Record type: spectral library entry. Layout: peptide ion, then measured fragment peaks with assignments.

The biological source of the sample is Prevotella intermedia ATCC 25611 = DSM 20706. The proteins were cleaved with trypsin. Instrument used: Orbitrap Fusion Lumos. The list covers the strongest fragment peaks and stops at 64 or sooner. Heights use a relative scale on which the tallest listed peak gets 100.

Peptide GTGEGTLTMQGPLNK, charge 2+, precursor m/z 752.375
    (129.10,51.7) [y1-H2O]
    (130.09,7.4) [y1-NH3]
    (131.08,15.8) [a2]
    (136.08,7.3)
    (141.07,11.0) [b2-H2O]
    (147.11,16.7) [y1]
    (159.08,31.1) [b2]
    (175.12,7.5)
    (178.25,8.7)
    (185.09,9.2)
    (187.07,38.1) [GE internal]
    (198.09,34.3) [b3-H2O]
    (209.09,9.7)
    (216.10,7.1) [b3]
    (226.12,19.7)
    (243.14,6.8) [y2-H2O]
    (244.09,14.9) [GEG internal]
    (244.13,16.8) [y2-NH3]
    (254.15,6.8)
    (261.16,35.1) [y2]
    (288.12,10.8) [TGE internal]
    (299.13,9.6)
    (304.16,7.7)
    (317.15,16.8) [a4]
    (327.13,18.4) [b4-H2O]
    (345.14,21.0) [b4]
    (383.19,8.2)
    (384.15,10.2) [b5-H2O]
    (440.21,7.9)
    (467.19,16.1)
    (471.29,38.1) [y4]
    (485.20,17.4) [b6-H2O]
    (511.29,10.0) [y5-NH3]
    (528.31,86.2) [y5]
    (532.27,6.3)
    (570.29,6.2)
    (580.27,13.1)
    (598.28,16.6) [b7-H2O]
    (638.36,12.3)
    (639.35,27.1) [y6-NH3]
    (656.37,29.5) [y6]
    (681.32,6.5)
    (699.33,7.5) [b8-H2O]
    (742.41,42.1)
    (754.05,9.5)
    (787.41,53.1) [y7]
    (861.41,10.3)
    (871.44,6.6) [y8-NH3]
    (888.46,100.0) [y8]
    (927.49,32.9)
    (938.46,8.3)
    (973.48,13.6)
    (974.50,7.5)
    (1001.54,55.8) [y9]
    (1009.00,8.6)
    (1042.52,30.9)
    (1066.02,17.2)
    (1102.59,17.2) [y10]
    (1141.61,9.2) [y11-H2O]
    (1159.61,59.2) [y11]
    (1170.60,7.5)
    (1285.64,7.7)
    (1345.68,7.0) [y13]
    (1346.68,8.2) [y13 M+1]
Probability correct: 99%